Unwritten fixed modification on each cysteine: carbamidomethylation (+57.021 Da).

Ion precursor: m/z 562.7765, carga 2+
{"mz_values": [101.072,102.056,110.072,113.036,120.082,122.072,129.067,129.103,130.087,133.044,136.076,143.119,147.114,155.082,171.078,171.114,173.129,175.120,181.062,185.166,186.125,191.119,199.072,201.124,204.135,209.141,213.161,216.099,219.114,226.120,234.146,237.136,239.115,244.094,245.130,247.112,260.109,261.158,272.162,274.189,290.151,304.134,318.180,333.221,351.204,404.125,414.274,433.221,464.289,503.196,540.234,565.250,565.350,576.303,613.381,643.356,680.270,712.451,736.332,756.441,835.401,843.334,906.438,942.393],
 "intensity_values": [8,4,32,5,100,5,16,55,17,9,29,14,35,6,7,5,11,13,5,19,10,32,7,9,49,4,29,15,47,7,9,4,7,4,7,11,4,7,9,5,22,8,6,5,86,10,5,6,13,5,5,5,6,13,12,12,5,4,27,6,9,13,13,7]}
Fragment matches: y(1) 147.114, y(2) 234.146, y(6) 576.303, y(7) 736.332, y(8) 835.401, y(9) 906.438, b(2) 219.114, b(3) 290.151, y(1)-H2O 129.103, y(1)-NH3 130.087, a(2) 191.119, internal-GGE 244.094, internal-CGGE 404.125, immonium E 102.056, immonium F 120.082, immonium C(cam) 133.044
Assignment: FAAVCGGEVSK - 99%
Mods: only the fixed ones
Formula: C48H77N13O16S
Theoretical neutral mass: 1123.5332 Da
Mass error: +4.7 ppm
Intensity explained: 42%
Cleavages seen: 6 of 10
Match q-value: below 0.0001
Protein: Coatomer subunit gamma (SEC21, A0A1D8PDE3)

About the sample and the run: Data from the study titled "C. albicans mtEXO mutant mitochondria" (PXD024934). Source organism: Candida albicans. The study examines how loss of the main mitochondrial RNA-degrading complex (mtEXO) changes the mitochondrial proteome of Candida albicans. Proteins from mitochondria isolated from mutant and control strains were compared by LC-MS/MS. Recorded for this sample: material: isolated mitochondria; extract: FASP trypsin digest. Digestion enzyme: trypsin. Instrument = LTQ Orbitrap Elite; fragmentation = HCD.